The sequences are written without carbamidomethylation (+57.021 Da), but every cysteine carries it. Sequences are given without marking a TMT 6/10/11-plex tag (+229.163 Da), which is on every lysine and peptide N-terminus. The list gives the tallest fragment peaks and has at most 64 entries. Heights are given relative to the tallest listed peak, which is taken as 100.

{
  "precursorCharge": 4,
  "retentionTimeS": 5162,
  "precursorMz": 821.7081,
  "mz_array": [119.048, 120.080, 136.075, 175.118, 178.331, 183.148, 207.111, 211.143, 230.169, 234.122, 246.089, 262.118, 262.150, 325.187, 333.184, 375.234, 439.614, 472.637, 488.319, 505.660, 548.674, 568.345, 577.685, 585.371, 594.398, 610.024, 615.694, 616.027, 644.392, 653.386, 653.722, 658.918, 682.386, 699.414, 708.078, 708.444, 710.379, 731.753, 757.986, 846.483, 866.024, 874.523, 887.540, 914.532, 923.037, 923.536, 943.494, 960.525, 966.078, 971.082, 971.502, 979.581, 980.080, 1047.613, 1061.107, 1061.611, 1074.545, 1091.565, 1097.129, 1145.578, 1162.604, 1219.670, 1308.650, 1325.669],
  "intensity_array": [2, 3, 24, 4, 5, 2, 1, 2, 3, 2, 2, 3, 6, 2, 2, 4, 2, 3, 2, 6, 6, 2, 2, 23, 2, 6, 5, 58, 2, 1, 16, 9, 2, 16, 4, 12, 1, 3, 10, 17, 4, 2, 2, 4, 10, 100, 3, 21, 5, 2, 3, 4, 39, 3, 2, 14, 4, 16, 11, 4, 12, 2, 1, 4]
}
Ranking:
* KKGWEVVESDLYAMNFNPIISR	very strong
Mods: only the fixed ones; Elemental formula: C142[13C]12H242N33[15N]3O40S; Theoretical neutral mass: 3282.8043 Da; Explained intensity: 87%; Source protein: NAD(P)H dehydrogenase [quinone] 1 (NQO1, P15559); Protein positions: 32-53; Species: Homo sapiens; Order not fixed by the main ion series: K1-W4
Identified fragments: 923.536 is b10^2, 616.027 is b10^3, 980.080 is b11^2, 136.075 is imm Y, 585.371 is y5, 960.525 is y8, 846.483 is y7, 699.414 is y6, 653.722 is b11^3, 1091.565 is y9, 1061.611 is b12^2, 1162.604 is y10, 1097.129 is b13^2, 757.986 is b7^2, 658.918 is b5^2, 262.150 is y2, 548.674 is b8^3, 505.660 is b7^3, 375.234 is y3, 708.078 is b12^3, 175.118 is y1, 1074.545 is y9-17, 1325.669 is y11, 866.024 is b9^2, 914.532 is b10-18^2, 1145.578 is y10-17, 472.637 is b6^3, 230.169 is cleaved tag, 943.494 is y8-17, 120.080 is imm F, 731.753 is b13^3, 262.118 is internal-NF, 439.614 is b5^3, 568.345 is y5-17, 183.148 is internal-PI-28, 577.685 is b9^3, 246.089 is internal-MN, 682.386 is y6-17, 325.187 is internal-NPI, 211.143 is internal-PI, 234.122 is internal-NF-28, 594.398 is b4^2, 971.082 is b11-18^2, 1219.670 is b15^2, 488.319 is y4, 1308.650 is y11-17

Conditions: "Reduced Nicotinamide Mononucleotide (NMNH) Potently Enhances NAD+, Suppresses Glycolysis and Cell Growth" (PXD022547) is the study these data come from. The analysed material came from Homo sapiens. Sample conditions: material: cultured cells. The digesting enzyme was trypsin. Fragmentation was carried out by HCD, with Orbitrap Fusion Lumos as the instrument.